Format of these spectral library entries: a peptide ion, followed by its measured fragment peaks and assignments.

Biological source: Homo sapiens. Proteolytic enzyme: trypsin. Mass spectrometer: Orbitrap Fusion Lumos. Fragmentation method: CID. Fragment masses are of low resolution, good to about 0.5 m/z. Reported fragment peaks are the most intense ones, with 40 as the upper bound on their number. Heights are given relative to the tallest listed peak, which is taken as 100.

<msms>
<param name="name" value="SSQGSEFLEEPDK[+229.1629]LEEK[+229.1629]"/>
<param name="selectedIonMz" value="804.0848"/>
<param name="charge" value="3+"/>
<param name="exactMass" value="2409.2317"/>
<mz>376.28 468.04 473.31 505.35 552.40 634.31 636.39 646.44 658.83 659.46 669.51 694.87 700.45 723.22 723.99 746.40 747.40 757.49 778.36 786.26 787.73 788.51 792.60 795.52 844.86 862.74 863.62 889.25 917.86 918.64 934.48 943.65 953.73 972.62 982.82 1054.80 1060.65 1094.37 1193.59 1459.74</mz>
<intensity>48.8 43.0 39.2 39.6 30.8 39.3 27.0 27.2 72.2 78.6 29.2 29.7 34.8 75.4 58.8 35.4 27.3 28.6 25.7 30.9 30.9 100.0 35.3 36.7 84.8 41.2 25.9 26.1 32.6 69.4 28.5 27.0 25.4 44.7 32.3 46.0 41.4 31.5 63.8 26.9</intensity>
<label>"y1+" "" "" "y2+" "" "y3+" "" "" "y7++" "" "" "" "" "b7+" "" "y15+++" "y4+" "" "" "" "y9++" "" "" "" "y10++" "" "" "b14++" "y11++" "" "" "" "b15++" "" "y12++" "y14++" "" "b10+" "" ""</label>
</msms>
Probability correct: 0.99

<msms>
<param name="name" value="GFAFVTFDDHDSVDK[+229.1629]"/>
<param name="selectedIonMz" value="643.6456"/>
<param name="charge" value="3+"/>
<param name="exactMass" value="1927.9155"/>
<mz>230.14 276.15 322.15 376.18 395.20 423.14 457.09 458.27 459.25 490.45 491.25 494.21 522.13 522.73 546.19 556.28 575.90 580.34 590.32 615.42 617.45 623.22 653.85 661.31 670.35 704.42 705.33 710.84 720.00 730.46 750.99 754.07 777.52 827.50 828.40 829.42 862.73 863.44 1130.52 1131.60</mz>
<intensity>8.1 16.0 21.2 21.1 11.4 18.0 10.2 11.6 9.4 8.3 60.2 11.1 29.1 17.0 8.1 15.5 8.6 15.3 11.7 8.1 8.5 20.8 20.9 7.9 10.9 100.0 16.4 21.0 26.2 10.6 42.7 81.8 9.0 52.8 16.4 7.4 27.0 15.1 8.1 13.4</intensity>
<label>"" "b3+" "" "y1+" "a4+" "b4+" "" "" "" "" "y2+" "a5+" "b5+" "y7++" "" "" "y13+++" "y8++" "y3+" "" "" "b6+" "y9++" "b12-H2O++" "b12++" "y10++" "" "b13-H2O++" "b13++" "" "" "y11++" "b14++" "y12++" "" "" "y13++" "" "" ""</label>
</msms>
Probability correct: 0.99